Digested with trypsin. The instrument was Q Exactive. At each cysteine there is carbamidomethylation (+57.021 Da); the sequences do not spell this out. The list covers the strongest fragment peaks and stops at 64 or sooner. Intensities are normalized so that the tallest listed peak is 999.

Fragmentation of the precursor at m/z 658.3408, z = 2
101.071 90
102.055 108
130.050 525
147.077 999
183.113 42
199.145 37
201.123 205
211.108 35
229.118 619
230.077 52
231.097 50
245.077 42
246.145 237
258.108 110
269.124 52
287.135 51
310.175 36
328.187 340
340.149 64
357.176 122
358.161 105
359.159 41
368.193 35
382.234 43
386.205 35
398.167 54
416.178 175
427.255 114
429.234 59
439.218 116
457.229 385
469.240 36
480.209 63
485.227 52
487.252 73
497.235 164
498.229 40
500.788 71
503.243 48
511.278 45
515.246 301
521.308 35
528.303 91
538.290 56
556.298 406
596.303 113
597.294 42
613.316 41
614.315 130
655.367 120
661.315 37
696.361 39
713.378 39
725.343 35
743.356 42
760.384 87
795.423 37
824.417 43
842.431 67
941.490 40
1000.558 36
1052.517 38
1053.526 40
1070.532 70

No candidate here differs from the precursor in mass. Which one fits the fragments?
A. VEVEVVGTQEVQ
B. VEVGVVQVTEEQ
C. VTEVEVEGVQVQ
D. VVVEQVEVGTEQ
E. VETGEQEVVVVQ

Answer: A
Ion matches (b and y): 12 for A, 3 for B, 5 for C, 3 for D and 4 for E.

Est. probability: 99%
Fragment matches: 147.077 (y1); 246.145 (y2); 503.243 (y4); 661.315 (y6); 760.384 (y7); 229.118 (b2); 328.187 (b3); 457.229 (b4); 556.298 (b5); 655.367 (b6); 941.490 (b9); 1070.532 (b10); 130.050 (y1-NH3); 357.176 (y3-H2O); 358.161 (y3-NH3); 743.356 (y7-NH3); 842.431 (y8-NH3); 211.108 (b2-H2O); 310.175 (b3-H2O); 439.218 (b4-H2O); 538.290 (b5-H2O); 795.423 (b8-H2O); 1052.517 (b10-H2O); 201.123 (a2); 429.234 (a4); 528.303 (a5); 199.145 (int(VV)); 258.108 (int(QE)); 269.124 (int(GTQ-H2O)); 287.135 (int(GTQ)); 359.159 (int(TQE)); 386.205 (int(VGTQ)); 416.178 (int(GTQE)); 427.255 (int(VEVV)); 101.071 (imm(Q)); 102.055 (imm(E)); 1053.526 (b10-H2O 13C)